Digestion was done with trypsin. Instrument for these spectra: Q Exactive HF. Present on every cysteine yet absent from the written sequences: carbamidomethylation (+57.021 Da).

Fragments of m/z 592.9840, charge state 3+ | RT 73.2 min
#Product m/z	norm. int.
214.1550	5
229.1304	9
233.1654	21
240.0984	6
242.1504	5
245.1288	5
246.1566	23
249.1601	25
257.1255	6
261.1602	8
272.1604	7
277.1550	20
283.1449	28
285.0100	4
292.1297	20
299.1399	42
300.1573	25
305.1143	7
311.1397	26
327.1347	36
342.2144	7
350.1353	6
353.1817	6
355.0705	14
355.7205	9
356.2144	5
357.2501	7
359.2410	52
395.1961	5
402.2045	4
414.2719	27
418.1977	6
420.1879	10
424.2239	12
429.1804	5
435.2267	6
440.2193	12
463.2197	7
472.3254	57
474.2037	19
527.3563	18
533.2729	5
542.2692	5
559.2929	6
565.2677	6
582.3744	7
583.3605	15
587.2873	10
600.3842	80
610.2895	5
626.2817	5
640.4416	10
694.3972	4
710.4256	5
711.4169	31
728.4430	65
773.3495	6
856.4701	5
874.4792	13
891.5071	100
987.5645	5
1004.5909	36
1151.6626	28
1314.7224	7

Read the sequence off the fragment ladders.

The neutral mass is 1775.930 Da for the 3+ precursor at m/z 592.9840.

Take water plus a proton (19.018) as the start and read the y series from the C-terminus:
y2 246.1566: +227.1388 = a gap (could be A + R, or L/I + N, or Q + V, in either order)
y3 359.2410: +113.0844 = L/I
y4 472.3254: +113.0844 = L/I
y5 600.3842: +128.0588 = Q
y6 728.4430: +128.0588 = Q
y7 891.5071: +163.0641 = Y
y8 1004.5909: +113.0838 = L/I
y9 1151.6626: +147.0717 = F
y10 1314.7224: +163.0598 = Y
Whole peptide (MH+) minus the last y ion: 462.22 = a gap that this step does not resolve

b ladder, read from the N-terminal end, beginning with a proton (1.007):
b? 300.1573: +299.1500 = a gap (could be L/I + W, in either order)
b? 463.2197: +163.0624 = Y
b? 626.2817: +163.0620 = Y
b? 773.3495: +147.0678 = F

That gives [gap 299.1500]YYFLYQQLL[gap 227.1388]; these steps do not settle the rest. I and L are not distinguished.

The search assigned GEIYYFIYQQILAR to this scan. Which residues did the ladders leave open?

299.1500 = GEI (calculated 299.148)
227.1388 = AR (calculated 227.138)
Its calculated mass is 1775.925 Da, and the precursor gives 1775.930.

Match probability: 0.99
Assigned peaks:
mz,ion
246.1566,y2
359.2410,y3
472.3254,y4
600.3842,y5
728.4430,y6
891.5071,y7
1004.5909,y8
1151.6626,y9
1314.7224,y10
300.1573,b3
463.2197,b4
626.2817,b5
773.3495,b6
229.1304,y2-NH3
342.2144,y3-NH3
583.3605,y5-NH3
711.4169,y6-NH3
356.2144,y6-NH3 2+
874.4792,y7-NH3
987.5645,y8-NH3
272.1604,a3
435.2267,a4
214.1550,internal-QI-CO
233.1654,internal-FI-CO
242.1504,internal-QI
249.1601,internal-IY-CO
257.1255,internal-QQ
261.1602,internal-FI
277.1550,internal-IY
283.1449,internal-YF-CO
292.1297,internal-YQ
299.1399,internal-YY-CO
311.1397,internal-YF
327.1347,internal-YY
420.1879,internal-YQQ
424.2239,internal-YFI
440.2193,internal-IYY
474.2037,internal-YYF
533.2729,internal-IYQQ
587.2873,internal-IYYF